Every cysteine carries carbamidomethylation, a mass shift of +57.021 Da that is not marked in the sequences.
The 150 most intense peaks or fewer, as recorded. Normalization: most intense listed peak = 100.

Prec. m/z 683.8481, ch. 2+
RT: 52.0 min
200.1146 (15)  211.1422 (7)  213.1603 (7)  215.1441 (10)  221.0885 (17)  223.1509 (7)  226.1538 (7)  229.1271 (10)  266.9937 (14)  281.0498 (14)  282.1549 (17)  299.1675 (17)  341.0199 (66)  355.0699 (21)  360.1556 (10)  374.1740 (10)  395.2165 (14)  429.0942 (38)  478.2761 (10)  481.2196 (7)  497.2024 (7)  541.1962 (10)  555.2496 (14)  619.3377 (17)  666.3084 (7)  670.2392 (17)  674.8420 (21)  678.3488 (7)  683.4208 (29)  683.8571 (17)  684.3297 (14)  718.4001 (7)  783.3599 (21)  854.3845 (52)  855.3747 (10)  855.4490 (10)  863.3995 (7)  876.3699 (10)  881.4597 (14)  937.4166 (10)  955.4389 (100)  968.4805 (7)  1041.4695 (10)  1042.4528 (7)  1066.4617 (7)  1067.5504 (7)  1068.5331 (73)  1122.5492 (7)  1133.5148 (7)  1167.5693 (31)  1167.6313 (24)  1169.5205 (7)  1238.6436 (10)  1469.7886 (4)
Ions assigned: 299.1675 [b3], 555.2496 [y4], 674.8420 [p-H2O++], 783.3599 [y6], 854.3845 [y7], 937.4166 [y8-H2O], 955.4389 [y8], 1068.5331 [y9], 1167.5693 [y10], 1238.6436 [y11]
Best hit: QAVLTALDCGYR [highly likely, 90%]
Modifications: only the fixed ones
Formula: C58H95N17O19S
Calculated monoisotopic mass: 1365.6711 Da
Precursor error: +7.7 ppm
Share of listed intensity explained: 38%
Bonds covered: 7 of 11
Precursor neutral mass: 1365.682 Da
Order taken from the database: L7-D8, C9-R12

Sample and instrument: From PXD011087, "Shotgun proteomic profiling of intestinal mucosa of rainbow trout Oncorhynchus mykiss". Organism of origin: Oncorhynchus mykiss. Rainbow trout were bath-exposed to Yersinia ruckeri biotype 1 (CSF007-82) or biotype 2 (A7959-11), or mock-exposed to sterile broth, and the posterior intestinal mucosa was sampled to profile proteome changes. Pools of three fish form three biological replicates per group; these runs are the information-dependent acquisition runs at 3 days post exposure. Sample conditions: material: posterior intestinal mucosa; treatment: Yersinia ruckeri biotype 2 (A7959-11) bath exposure; time: 3 days post exposure; extract: FASP tryptic digest. The digest was prepared with trypsin. These spectra were measured on TripleTOF 5600.